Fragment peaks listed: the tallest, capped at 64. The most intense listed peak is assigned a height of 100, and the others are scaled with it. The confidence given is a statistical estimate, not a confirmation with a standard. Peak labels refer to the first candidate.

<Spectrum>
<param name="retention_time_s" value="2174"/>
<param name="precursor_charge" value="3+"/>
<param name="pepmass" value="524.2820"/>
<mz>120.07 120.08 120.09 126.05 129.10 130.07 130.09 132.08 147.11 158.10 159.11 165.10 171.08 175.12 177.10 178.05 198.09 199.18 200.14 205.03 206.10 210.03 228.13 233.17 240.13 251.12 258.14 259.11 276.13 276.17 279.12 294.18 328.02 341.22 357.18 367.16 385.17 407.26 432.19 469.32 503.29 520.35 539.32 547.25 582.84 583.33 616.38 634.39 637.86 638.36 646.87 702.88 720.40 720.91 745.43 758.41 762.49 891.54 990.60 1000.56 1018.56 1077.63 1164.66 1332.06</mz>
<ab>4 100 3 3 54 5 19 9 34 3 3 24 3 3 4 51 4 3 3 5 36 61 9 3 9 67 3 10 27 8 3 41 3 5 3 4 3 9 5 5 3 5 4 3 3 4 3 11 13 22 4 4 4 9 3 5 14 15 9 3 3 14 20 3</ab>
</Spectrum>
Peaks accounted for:
147.11 → y1 +K
294.18 → y2 +F
407.26 → y3 +L
520.35 → y4 +L
634.39 → y5 +N
762.49 → y6 +K
990.60 → y8 +VE
1077.63 → y9 +S
539.32 → y9^2
1164.66 → y10 +S
582.84 → y10^2
646.87 → y11^2 +Q
720.40 → y12^2 +F
279.12 → b2 +MF
129.10 → y1-H2O
130.09 → y1-NH3
276.17 → y2-H2O
637.86 → y11-H2O^2
638.36 → y11-NH3^2
251.12 → a2
200.14 → int. NL-CO
228.13 → int. NL
240.13 → int. EK-H2O
258.14 → int. EK
276.13 → int. FQ
341.22 → int. NLL
469.32 → int. KNLL
120.08 → Imm-F
ID: MFQSSVEKNLLFK
How sure: 99%
PTMs: none
Molecular formula: C72H115N17O20S
Theoretical neutral mass: 1569.8225 Da
Error: +1.1 ppm
Bonds covered: 11 of 12
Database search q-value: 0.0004
Neutral mass: 1569.824 Da
Residues whose order the peaks leave open: V6-E7

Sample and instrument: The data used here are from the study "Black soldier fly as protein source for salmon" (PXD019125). Origin (species): Salmo salar. The sample: material: skin mucus; time: 7 weeks of feeding. The protein sample was treated with trypsin for digestion. Which instrument and fragmentation? Q Exactive and HCD.